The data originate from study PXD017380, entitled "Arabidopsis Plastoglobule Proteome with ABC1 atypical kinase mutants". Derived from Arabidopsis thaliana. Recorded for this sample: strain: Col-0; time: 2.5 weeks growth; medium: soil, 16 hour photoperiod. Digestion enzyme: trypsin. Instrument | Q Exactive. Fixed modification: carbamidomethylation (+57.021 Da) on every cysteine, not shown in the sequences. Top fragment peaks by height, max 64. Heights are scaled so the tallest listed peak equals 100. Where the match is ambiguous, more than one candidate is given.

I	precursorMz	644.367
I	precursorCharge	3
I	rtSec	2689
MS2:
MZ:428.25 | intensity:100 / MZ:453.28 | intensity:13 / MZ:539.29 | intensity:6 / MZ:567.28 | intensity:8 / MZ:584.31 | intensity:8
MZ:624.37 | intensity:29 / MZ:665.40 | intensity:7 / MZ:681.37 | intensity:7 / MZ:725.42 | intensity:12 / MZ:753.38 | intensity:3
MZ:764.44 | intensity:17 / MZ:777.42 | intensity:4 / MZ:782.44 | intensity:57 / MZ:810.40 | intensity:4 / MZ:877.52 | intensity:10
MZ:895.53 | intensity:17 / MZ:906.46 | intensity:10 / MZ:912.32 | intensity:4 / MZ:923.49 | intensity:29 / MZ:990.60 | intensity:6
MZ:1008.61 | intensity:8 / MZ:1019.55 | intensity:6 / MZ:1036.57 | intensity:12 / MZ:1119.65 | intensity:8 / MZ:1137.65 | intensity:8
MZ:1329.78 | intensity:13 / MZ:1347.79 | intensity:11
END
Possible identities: {"GLANDLPLELIGTPVPPSK": 0.90}
Matched intensity: 89%; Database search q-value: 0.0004; Neutral mass: 1930.079 Da
Marked peaks: 428.25 is y4; 567.28 is b6-NH3; 584.31 is b6; 624.37 is y6; 725.42 is y7; 764.44 is y8-H2O; 777.42 is b8-NH3; 782.44 is y8; 877.52 is y9-H2O; 895.53 is y9; 906.46 is b9-NH3; 923.49 is b9; 990.60 is y10-H2O; 1008.61 is y10; 1019.55 is b10-NH3; 1036.57 is b10; 1119.65 is y11-H2O; 1137.65 is y11; 1329.78 is y13-H2O; 1347.79 is y13